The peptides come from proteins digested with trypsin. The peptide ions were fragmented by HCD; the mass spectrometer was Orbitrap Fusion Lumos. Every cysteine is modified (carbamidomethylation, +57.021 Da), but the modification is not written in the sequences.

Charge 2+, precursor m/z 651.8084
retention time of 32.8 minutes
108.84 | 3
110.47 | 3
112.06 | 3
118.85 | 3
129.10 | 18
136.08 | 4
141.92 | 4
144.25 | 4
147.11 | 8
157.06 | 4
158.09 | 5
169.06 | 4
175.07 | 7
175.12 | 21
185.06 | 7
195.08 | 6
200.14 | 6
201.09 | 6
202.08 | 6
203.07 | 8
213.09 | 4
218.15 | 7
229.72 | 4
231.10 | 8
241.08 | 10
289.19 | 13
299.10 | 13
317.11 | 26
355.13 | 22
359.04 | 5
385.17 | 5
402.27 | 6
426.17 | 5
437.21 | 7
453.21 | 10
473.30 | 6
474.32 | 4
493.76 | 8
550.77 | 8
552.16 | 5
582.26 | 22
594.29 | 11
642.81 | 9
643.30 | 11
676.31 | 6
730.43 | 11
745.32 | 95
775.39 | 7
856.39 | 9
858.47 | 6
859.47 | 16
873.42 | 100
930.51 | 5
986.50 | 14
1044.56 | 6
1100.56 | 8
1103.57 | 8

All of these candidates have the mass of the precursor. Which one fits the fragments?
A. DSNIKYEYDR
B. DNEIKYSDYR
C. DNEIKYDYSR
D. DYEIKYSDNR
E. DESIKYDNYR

Answer: A
Looking at matched b and y ions, we get 13 for A, 3 for B, 2 for C, 2 for D and 2 for E.

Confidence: 99%
Fragment ions: 136.08 imm(Y), 158.09 y1-17, 175.07 a2, 175.12 y1, 185.06 b2-18, 202.08 int(SN), 203.07 b2, 299.10 b3-18, 317.11 b3, 437.21 y6(2+), 453.21 y3, 493.76 y7(2+), 550.77 y8(2+), 582.26 y4, 594.29 y9(2+), 643.30 p-17(2+), 745.32 y5, 856.39 y6-17, 873.42 y6, 986.50 y7, 1100.56 y8